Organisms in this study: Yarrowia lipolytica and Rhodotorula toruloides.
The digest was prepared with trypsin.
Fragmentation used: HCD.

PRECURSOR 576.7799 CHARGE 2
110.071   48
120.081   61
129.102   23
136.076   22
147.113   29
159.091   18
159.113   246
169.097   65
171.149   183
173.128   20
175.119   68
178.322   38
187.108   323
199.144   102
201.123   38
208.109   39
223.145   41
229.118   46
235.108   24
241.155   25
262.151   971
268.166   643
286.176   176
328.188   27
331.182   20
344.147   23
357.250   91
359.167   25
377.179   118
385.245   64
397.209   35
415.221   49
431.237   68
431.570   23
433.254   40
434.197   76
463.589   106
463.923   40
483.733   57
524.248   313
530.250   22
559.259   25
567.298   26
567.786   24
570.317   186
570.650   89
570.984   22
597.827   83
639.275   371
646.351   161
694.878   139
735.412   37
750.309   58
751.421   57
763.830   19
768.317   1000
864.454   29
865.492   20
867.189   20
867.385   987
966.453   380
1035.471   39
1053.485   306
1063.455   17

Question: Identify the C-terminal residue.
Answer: R = arginine.

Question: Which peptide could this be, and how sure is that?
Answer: VSVVEDFDSR
Confidence: 99%
Runners-up: none close

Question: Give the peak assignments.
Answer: y1 175.119, y2 262.151, y3 377.179, y4 524.248, y5 639.275, y6 768.317, y7 867.385, y7++ 434.197, y8 966.453, y8++ 483.733, y9 1053.485, b2 187.108, b3 286.176, b4 385.245, y3-H2O 359.167, y6-H2O 750.309, y9-H2O 1035.471, b2-H2O 169.097, b3-H2O 268.166, a2 159.113, a4 357.250, internal VV-CO 171.149, internal VV 199.144, internal VE-CO 201.123, internal VE 229.118, internal VVE 328.188, internal VED 344.147, internal SVVE 415.221, immonium F 120.081

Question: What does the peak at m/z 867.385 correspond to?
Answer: The peak at m/z 867.385 belongs to y7, i.e. the last 7 residues (VEDFDSR), charge 1+.